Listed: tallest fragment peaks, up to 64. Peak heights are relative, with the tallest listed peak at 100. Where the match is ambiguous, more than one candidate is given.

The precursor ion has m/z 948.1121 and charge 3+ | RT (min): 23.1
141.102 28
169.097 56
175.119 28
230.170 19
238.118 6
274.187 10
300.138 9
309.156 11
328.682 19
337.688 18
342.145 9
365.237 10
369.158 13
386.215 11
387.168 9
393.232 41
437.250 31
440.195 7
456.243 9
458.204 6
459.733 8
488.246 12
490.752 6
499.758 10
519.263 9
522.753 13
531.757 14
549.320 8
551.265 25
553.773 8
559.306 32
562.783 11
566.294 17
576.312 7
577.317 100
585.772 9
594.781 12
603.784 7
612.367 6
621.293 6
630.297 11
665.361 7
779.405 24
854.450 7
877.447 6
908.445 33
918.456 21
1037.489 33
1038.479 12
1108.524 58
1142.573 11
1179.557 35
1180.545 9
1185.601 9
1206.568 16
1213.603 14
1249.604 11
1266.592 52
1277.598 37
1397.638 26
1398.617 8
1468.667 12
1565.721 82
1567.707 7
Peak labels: b3 577.317, y14 1565.721, y9 1108.524, internal AP 169.097, y11 1266.592, b1 393.232, b11 1277.598, y10 1179.557, y8 1037.489, y7 908.445, b3-H2O 559.306, y3 437.250, internal AP-CO 141.102, y1 175.119, y12 1397.638, y6 779.405, b6 918.456, whole tag 230.170, y4 566.294, b10 1206.568, b11-CH4SO 1213.603, y13 1468.667, a11 1249.604, b10-CH4SO 1142.573, a1 365.237, y2 274.187, internal PPM[Oxidation] 342.145, internal PAM 300.138, internal PAMS 387.168, a3 549.320, y5 665.361, internal PAMSA 458.204
Top candidate: [TMT6plex]-YPSPPM[Oxidation]GSGSAPAMSAAEENVEYVR - 0.99
Elemental formula: C119[13C]4H189N30[15N]O42S2 | Precursor mass error: -0.3 ppm | Intensity explained: 73% | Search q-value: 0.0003 | Protein: CRK like proto-onco, adaptor protein (CRKL, A0A8V1A7Z0) | Protein positions: 206-230 | Observed mass: 2841.314 Da

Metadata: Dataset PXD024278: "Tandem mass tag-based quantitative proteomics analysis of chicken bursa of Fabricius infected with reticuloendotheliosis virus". The sample was prepared from Gallus gallus. The sample: strain: specific-pathogen-free chicken; material: bursa of Fabricius; fraction: 5. Proteins were subjected to digestion with trypsin. Mass spectrometer: Q Exactive Plus. Fragmentation method: HCD.